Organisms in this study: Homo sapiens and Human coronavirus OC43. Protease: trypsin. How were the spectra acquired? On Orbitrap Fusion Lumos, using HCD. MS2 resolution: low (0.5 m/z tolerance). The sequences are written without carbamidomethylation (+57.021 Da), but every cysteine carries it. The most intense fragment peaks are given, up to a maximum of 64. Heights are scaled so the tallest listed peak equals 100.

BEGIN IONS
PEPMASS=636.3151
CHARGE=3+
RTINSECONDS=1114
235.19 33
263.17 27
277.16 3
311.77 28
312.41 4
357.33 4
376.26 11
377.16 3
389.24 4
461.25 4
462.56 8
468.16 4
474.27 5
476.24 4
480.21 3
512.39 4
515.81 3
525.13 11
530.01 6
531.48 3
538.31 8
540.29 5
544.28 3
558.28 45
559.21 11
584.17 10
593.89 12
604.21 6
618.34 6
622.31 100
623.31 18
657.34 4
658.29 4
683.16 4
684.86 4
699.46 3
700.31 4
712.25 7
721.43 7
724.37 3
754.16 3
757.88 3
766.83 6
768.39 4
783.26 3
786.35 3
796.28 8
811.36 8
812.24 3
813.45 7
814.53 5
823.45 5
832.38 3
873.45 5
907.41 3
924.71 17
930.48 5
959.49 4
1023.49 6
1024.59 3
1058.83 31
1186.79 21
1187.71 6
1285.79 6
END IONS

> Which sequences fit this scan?
VYIVSHSSGQQVPGSM(+15.99)SK [99%]

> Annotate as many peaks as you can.
468.16 = y4; 525.13 = y5 +G; 622.31 = y6 +P; 311.77 = y6^2; 721.43 = y7 +V; 263.17 = b2 +VY; 376.26 = b3 +I; 699.46 = b6 +VSH; 786.35 = b7 +S; 873.45 = b8 +S; 930.48 = b9 +G; 530.01 = b10^2 +Q; 1186.79 = b11 +Q; 593.89 = b11^2; 1285.79 = b12 +V; 832.38 = y8-NH3; 959.49 = y9-H2O; 768.39 = b7-H2O; 235.19 = a2; 377.16 = b3 13C; 623.31 = y6 13C; 1187.71 = b11 13C

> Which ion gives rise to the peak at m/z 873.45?
m/z 873.45 is identified as b8, representing the first 8 residues (VYIVSHSS), charge 1+.

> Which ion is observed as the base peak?
The peak at m/z 622.31 comes from y6, that is, the last 6 residues (PGSMSK), charge 1+.

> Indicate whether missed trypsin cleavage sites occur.
Zero.